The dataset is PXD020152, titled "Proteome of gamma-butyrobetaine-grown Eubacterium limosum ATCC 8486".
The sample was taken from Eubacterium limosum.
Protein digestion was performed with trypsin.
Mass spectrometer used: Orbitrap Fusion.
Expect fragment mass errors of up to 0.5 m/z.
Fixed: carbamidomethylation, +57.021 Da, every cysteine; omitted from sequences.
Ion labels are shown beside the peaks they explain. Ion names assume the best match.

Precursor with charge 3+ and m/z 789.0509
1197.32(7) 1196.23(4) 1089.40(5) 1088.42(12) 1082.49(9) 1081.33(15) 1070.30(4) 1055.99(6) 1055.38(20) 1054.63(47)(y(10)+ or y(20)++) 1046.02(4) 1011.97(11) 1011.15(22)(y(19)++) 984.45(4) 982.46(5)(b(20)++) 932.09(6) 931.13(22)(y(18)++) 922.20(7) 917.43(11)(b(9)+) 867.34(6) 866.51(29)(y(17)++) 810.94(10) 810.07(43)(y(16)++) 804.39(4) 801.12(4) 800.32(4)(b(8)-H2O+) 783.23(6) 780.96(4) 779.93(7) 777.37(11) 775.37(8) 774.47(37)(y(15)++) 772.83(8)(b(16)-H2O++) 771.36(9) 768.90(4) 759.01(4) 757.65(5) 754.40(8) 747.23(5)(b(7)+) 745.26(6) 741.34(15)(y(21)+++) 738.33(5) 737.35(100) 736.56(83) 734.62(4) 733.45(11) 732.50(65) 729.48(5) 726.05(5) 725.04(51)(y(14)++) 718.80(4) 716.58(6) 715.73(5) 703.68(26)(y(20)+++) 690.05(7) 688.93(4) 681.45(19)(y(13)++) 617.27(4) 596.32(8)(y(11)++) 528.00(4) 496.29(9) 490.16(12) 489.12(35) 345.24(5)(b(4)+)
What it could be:
* SGLSCELAVSGLHGGHSGQEINR	0.99
Theoretical neutral mass: 2364.1241 Da
Mass error: +2.9 ppm
Intensity explained: 38%
Backbone bonds with an ion: 11 of 22
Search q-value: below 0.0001
Observed mass: 2364.131 Da
Order taken from the database: S1-G2, G11-L12, H13-E20, I21-R23